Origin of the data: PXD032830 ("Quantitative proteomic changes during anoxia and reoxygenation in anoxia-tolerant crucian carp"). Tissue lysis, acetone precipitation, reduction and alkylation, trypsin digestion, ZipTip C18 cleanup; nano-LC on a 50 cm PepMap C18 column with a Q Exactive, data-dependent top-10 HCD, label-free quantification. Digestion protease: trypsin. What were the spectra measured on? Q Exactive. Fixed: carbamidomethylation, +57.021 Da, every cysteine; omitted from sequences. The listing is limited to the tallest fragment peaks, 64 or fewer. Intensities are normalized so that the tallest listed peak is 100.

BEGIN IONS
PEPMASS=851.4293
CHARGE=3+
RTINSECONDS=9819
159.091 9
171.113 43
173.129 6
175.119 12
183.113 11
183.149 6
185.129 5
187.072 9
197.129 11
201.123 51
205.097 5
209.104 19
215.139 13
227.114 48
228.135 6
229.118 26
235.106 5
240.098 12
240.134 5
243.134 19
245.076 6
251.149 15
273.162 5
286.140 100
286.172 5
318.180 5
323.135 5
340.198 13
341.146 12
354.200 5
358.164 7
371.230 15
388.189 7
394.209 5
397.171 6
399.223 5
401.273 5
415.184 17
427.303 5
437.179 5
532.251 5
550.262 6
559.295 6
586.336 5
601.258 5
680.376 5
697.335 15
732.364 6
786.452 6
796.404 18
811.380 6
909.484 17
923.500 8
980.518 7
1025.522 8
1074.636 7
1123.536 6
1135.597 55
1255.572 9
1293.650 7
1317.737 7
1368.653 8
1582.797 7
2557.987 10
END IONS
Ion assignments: 227.114 = y_2, 340.198 = y_3, 586.336 = y_5, 786.452 = y_7, 1135.597 = y_10, 1293.650 = y_12, 171.113 = b_2, 286.140 = b_3, 399.223 = b_4, 732.364 = b_7, 209.104 = y_2-H2O, 559.295 = y_10-H2O++, 371.230 = a_4, 318.180 = internal GFL, 358.164 = internal DLE, 415.184 = internal DLEG, 437.179 = internal PDHS, 550.262 = internal PDHSI, 697.335 = internal PDHSIF
Suggested sequence: GLDLEGFLGDLESAPDHSIFVLHA (0.90)
Mods: none
Formula: C116H174N28O37
Theoretical neutral mass: 2551.2595 Da
Share of listed intensity explained: 47%
Precursor neutral mass: 2551.266 Da
Residues the ladder does not order: G1-L2, E5-F7, L8-E12, S13-A14, P15-H17, S18-I19, F20-V21, H23-A24